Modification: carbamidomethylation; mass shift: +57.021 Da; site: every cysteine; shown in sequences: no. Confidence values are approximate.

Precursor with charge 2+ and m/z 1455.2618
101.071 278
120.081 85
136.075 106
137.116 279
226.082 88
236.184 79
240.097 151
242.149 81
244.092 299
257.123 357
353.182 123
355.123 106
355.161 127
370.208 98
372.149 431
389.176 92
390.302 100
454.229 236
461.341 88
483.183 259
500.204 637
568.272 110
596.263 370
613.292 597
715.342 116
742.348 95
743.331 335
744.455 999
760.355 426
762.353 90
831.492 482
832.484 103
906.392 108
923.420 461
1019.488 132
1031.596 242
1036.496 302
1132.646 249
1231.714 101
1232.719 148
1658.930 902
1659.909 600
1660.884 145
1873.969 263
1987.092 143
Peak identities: imm. Q 101.071, imm. F 120.081, imm. Y 136.075, y(1)-18 137.116, b(2)-18 226.082, VK[+8.0142] internal 236.184, QL internal 242.149, b(2) 244.092, QQ internal 257.123, b(3)-17 355.123, PGEA internal 355.161, QQL internal 370.208, b(3) 372.149, y(3) 390.302, PGEAV internal 454.229, y(4) 461.341, b(4)-17 483.183, b(4) 500.204, b(5)-17 596.263, b(5) 613.292, b(6)-18 742.348, b(6)-17 743.331, y(7) 744.455, b(6) 760.355, y(8) 831.492, b(7)-17 906.392, b(7) 923.420, b(8)-17 1019.488, y(10) 1031.596, b(8) 1036.496, y(11) 1132.646, y(12) 1231.714, y(12) isotope 1232.719, y(17) 1658.930, y(20) 1987.092
Best match: NEQQLFYISQPGSSVVTSLSPGEAVK[+8.0142]K[+8.0142]
How sure: very high
Also possible: none in contention
Elemental formula: C116[13C]12H205N29[15N]4O43
Share of listed intensity explained: 85%
Bonds covered: 15 of 26
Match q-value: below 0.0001
Protein's organism: Homo sapiens
Residues whose order the peaks leave open: N1-E2, S9-Q10, P11-V15, S18-L19, P21-E23, V25-K27

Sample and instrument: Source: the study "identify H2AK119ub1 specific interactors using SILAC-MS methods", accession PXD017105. Sample source (organism): Homo sapiens. Sample details: strain: HEK293T; material: nuclear extract pull-down; extract: mononucleosome pull-down, in-gel digest; bait: H2AK119ub1 mononucleosome and unmodified H2A mononucleosome mixed. Digestion enzyme: trypsin. How were the spectra acquired? On Q Exactive, using HCD.